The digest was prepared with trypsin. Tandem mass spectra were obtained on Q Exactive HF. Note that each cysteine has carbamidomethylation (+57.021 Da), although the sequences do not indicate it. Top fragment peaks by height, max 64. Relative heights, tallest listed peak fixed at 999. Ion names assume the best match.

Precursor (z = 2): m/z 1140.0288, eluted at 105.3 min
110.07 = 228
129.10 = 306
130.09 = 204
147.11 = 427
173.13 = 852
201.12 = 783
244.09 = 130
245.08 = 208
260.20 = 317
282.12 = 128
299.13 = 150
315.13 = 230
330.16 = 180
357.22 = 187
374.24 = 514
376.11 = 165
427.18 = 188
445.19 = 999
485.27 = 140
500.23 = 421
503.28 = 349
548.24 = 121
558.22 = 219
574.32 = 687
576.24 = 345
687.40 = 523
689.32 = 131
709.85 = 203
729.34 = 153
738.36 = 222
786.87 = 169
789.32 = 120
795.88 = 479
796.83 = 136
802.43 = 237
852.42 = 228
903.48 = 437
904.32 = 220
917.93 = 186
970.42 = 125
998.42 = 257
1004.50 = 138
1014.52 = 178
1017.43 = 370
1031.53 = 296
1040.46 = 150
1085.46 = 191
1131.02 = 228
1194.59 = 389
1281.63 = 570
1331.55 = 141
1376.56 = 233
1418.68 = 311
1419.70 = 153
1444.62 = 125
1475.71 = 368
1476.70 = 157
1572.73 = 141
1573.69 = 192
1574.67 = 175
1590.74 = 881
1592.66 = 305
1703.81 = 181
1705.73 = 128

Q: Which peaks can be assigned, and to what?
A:
| m/z | ion |
|---|---|
| 147.11 | y_1 |
| 260.20 | y_2 |
| 374.24 | y_3 |
| 503.28 | y_4 |
| 574.32 | y_5 |
| 687.40 | y_6 |
| 802.43 | y_7 |
| 903.48 | y_8 |
| 1031.53 | y_9 |
| 1194.59 | y_10 |
| 1281.63 | y_11 |
| 1418.68 | y_12 |
| 709.85 | y_12(2+) |
| 1475.71 | y_13 |
| 738.36 | y_13(2+) |
| 1590.74 | y_14 |
| 795.88 | y_14(2+) |
| 1703.81 | y_15 |
| 852.42 | y_15(2+) |
| 917.93 | y_16(2+) |
| 201.12 | b_2 |
| 330.16 | b_3 |
| 445.19 | b_4 |
| 576.24 | b_5 |
| 689.32 | b_6 |
| 998.42 | b_9 |
| 1085.46 | b_10 |
| 1376.56 | b_12 |
| 1592.66 | b_14 |
| 796.83 | b_14(2+) |
| 1705.73 | b_15 |
| 129.10 | y_1-H2O |
| 130.09 | y_1-NH3 |
| 357.22 | y_3-NH3 |
| 485.27 | y_4-H2O |
| 1014.52 | y_9-NH3 |
| 1572.73 | y_14-H2O |
| 786.87 | y_14-H2O(2+) |
| 427.18 | b_4-H2O |
| 558.22 | b_5-H2O |
| 173.13 | a_2 |
| 548.24 | a_5 |
| 970.42 | a_9 |
| 1131.02 | precursor-H2O(2+) |
| 244.09 | internal EN |
| 245.08 | internal ED |
| 282.12 | internal GHS |
| 315.13 | internal AEN |
| 376.11 | internal EDM |
| 110.07 | Imm-H |

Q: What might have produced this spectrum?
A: SIEDMLN(deam)GHSYQTDIAENLK [almost certain, 99%]

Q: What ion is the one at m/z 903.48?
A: The m/z 903.48 peak is y_8, meaning the last 8 residues (TDIAENLK), charge 1+.

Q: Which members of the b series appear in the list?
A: b2, b3, b4, b5, b6, b9, b10, b12, b14 and b15.

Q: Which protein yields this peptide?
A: Two-component system response regulator (HCBAA847_0895, A0AAI8MM62), residues 12 to 31 (shared; other genes: 1).